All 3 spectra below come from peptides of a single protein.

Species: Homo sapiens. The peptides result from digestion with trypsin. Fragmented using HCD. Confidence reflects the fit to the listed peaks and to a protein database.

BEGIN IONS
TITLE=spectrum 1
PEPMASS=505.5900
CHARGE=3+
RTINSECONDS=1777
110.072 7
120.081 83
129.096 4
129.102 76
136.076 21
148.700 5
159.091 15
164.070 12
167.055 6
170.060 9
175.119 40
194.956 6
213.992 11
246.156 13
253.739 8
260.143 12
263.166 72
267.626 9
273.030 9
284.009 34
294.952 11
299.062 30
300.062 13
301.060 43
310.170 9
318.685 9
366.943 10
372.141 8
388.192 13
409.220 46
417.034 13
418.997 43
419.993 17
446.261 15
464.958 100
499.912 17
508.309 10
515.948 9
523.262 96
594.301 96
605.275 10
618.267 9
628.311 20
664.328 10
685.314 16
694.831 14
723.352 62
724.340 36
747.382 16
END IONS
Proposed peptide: KMKEFQEANYAR
Match probability: 90%
Ion assignments: 175.119 (y1); 246.156 (y2); 409.220 (y3); 523.262 (y4); 594.301 (y5); 628.311 (y10^2); 260.143 (b2); 685.314 (y11-NH3^2); 388.192 (b6-NH3^2); 499.912 (precursor-NH3^3); 120.081 (F immonium); 136.076 (Y immonium)

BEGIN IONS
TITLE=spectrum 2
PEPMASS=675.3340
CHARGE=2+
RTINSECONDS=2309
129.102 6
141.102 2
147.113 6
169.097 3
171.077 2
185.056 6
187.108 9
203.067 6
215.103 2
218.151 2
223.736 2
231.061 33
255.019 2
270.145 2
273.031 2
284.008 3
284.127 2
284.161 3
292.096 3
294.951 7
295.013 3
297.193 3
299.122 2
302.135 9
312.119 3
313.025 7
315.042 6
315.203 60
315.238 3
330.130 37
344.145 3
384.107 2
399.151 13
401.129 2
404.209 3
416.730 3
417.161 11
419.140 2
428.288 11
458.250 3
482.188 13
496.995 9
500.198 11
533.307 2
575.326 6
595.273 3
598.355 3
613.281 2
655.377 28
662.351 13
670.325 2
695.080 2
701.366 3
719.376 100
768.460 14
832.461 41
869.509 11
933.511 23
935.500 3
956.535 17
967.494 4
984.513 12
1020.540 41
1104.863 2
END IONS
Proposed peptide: DDVSTLGSM[Oxidation]LPAK
Match probability: 99%
Ion assignments: 147.113 (y1); 218.151 (y2); 315.203 (y3); 428.288 (y4); 575.326 (y5); 662.351 (y6); 719.376 (y7); 832.461 (y8); 416.730 (y8^2); 933.511 (y9); 1020.540 (y10); 231.061 (b2); 330.130 (b3); 417.161 (b4); 129.102 (y1-H2O); 297.193 (y3-H2O); 598.355 (y6-CH4SO); 655.377 (y7-CH4SO); 701.366 (y7-H2O); 768.460 (y8-CH4SO); 869.509 (y9-CH4SO); 458.250 (y9-H2O^2); 312.119 (b3-H2O); 399.151 (b4-H2O); 500.198 (b5-H2O); 613.281 (b6-H2O); 203.067 (a2); 302.135 (a3); 141.102 (internal PA-CO); 169.097 (internal PA); 187.108 (internal VS); 215.103 (internal DV); 292.096 (internal GSM[Oxidation])

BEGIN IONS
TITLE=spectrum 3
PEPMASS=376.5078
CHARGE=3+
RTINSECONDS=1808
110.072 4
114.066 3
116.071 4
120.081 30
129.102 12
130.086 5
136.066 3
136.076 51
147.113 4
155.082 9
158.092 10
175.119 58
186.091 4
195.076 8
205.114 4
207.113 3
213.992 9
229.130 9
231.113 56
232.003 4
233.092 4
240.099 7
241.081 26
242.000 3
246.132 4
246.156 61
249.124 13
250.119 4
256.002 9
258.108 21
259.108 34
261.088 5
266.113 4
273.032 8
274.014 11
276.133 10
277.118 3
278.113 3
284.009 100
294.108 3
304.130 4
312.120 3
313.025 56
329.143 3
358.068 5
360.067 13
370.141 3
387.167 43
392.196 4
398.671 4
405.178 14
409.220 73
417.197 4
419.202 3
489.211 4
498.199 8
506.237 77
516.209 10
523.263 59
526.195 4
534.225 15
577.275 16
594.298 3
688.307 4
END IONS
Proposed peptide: EFQEANYAR
Match probability: 99%
Ion assignments: 175.119 (y1); 246.156 (y2); 409.220 (y3); 205.114 (y3^2); 523.263 (y4); 594.298 (y5); 277.118 (b2); 405.178 (b3); 534.225 (b4); 158.092 (y1-NH3); 229.130 (y2-NH3); 392.196 (y3-NH3); 506.237 (y4-NH3); 577.275 (y5-NH3); 417.197 (y7-H2O^2); 259.108 (b2-H2O); 387.167 (b3-H2O); 516.209 (b4-H2O); 249.124 (a2); 240.099 (internal QE-H2O); 250.119 (internal NY-CO); 258.108 (internal QE); 276.133 (internal FQ); 278.113 (internal NY); 329.143 (internal QEA); 120.081 (F immonium); 136.076 (Y immonium)

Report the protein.
Polyhomeotic-like protein 1 (PHC1, P78364).

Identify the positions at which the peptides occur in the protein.
DDVSTLGSMLPAK (650-662), KMKEFQEANYAR (841-852), EFQEANYAR (844-852).

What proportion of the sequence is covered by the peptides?
Sequence coverage: 25/1004 residues, 2%.